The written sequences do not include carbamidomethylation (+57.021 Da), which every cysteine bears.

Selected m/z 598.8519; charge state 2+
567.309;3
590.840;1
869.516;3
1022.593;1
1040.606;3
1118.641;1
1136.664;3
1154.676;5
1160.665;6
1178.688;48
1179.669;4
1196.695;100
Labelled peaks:
869.516 y6+
1022.593 b8+
1196.695 precursor+
Candidates, best first: {"IVDERRRPR": 0.90}
Molecular formula: C49H89N21O14; Monoisotopic mass: 1195.6898 Da; Mass error: -0.5 ppm; Explained intensity: 58%; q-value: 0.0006

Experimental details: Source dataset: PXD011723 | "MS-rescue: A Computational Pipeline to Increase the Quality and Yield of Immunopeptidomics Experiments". Sampled organism(s): Homo sapiens. Protease digestion: not performed. Measurements were performed with Orbitrap Fusion Lumos as the instrument.